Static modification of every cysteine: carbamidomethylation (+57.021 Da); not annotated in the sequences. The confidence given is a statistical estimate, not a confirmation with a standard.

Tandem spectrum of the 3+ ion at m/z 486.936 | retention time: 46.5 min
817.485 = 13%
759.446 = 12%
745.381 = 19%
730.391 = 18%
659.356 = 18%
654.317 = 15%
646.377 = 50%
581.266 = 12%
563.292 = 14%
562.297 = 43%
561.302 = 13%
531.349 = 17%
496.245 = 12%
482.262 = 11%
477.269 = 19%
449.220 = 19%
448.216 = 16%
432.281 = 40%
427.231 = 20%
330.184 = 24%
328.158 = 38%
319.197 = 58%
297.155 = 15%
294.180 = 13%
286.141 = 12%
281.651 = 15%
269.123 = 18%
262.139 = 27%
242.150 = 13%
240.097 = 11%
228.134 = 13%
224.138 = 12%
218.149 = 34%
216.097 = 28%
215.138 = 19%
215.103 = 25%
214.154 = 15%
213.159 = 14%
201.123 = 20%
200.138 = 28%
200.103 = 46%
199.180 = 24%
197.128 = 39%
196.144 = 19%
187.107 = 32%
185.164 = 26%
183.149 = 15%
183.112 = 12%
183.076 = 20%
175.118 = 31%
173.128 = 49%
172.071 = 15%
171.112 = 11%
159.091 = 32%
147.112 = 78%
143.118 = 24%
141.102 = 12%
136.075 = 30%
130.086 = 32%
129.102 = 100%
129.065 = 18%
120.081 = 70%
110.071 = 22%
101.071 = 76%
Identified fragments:
101.071	immonium Q
129.102	y1-H2O
130.086	y1-NH3
147.112	y1
183.076	b2-NH3
200.103	b2
200.138	y2-H2O
201.123	y2-NH3
218.149	y2
286.141	int GLD
319.197	y3
328.158	b3
427.231	b4
432.281	y4
496.245	b5-H2O
531.349	y5
646.377	y6
Candidates, best first:
- AQQVSQGLDVLTAK isolated at M+1 - probable
PTMs: none
Elemental formula: C62H108N18O22
Calculated monoisotopic mass: 1456.7886 Da
Backbone bonds with an ion: 9 of 13
Protein match: Vinculin (VCL, P18206)
Organism: Homo sapiens
Residues whose order the peaks leave open: A1-Q2, S5-L8

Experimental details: Species of origin: Homo sapiens. The sample: clinical group: rheumatoid arthritis; material: CD19+ B cells; treatment: tocilizumab; time: 4 months; method: LC-MS/MS Q Exactive. The enzyme used for digestion was trypsin. Precursors were fragmented using HCD.